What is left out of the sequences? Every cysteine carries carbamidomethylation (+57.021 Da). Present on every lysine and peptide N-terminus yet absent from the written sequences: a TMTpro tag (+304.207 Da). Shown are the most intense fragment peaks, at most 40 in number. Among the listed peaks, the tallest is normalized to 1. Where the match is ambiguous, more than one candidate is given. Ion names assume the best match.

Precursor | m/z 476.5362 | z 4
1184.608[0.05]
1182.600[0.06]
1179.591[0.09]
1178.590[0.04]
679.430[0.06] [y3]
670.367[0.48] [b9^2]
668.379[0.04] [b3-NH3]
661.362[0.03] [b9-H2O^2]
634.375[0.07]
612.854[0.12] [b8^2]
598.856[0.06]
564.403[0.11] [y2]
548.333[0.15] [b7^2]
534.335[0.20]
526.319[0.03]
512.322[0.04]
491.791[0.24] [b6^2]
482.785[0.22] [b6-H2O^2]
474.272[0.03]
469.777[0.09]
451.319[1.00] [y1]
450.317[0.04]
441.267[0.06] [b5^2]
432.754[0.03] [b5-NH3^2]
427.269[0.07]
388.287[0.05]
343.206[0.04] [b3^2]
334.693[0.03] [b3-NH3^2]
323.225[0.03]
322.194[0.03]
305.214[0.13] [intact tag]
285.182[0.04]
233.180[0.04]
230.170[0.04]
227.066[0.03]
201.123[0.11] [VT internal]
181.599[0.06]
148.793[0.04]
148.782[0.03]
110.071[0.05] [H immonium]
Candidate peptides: {"SHRPVTLEDLK": "99%"}
Calculated mass: 1902.1184 Da | Error: -1.4 ppm | Backbone bonds with an ion: 7 of 10 | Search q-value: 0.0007 | Precursor neutral mass: 1902.116 Da | Order not shown by the fragments: S1-R3, P4-V5

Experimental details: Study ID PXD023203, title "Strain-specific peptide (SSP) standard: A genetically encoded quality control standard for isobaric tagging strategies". The sample analysed here came from Mus musculus. Protease used: trypsin. Spectra were acquired by HCD fragmentation; the instrument was Orbitrap Eclipse.